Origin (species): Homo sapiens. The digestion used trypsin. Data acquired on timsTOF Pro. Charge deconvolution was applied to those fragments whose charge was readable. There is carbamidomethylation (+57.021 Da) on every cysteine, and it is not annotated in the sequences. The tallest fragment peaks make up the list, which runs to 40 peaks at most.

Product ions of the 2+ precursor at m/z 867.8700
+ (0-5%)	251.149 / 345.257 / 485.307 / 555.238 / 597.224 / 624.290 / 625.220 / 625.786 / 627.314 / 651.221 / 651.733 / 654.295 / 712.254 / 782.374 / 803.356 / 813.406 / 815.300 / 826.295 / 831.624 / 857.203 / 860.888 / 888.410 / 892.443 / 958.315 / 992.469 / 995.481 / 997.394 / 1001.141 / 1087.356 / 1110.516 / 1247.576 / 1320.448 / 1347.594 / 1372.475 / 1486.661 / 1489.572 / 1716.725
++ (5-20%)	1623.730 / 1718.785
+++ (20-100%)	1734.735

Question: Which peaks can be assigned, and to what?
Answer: 892.44: y8, 1110.52: y10 +SM, 1247.58: y11 +H, 624.29: y11++, 803.36: y14++ +DQD, 625.22: b5, 712.25: b6 +S, 958.32: b8 +MD, 1087.36: b9 +E, 1489.57: b13, 651.22: b11-H2O++, 1372.48: b12-H2O, 597.22: a5, 1734.74: p

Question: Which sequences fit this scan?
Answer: [Acetyl]-SDQDHSMDEMTAVVK (almost certain, 99%)

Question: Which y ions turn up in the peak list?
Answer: y8, y10, y11 and y14.

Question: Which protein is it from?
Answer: Transcription factor Sp1 (SP1, P08047), residues 2 to 16.

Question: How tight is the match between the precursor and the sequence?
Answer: m/z calculated: 867.8691. Resulting error: +1.0 ppm.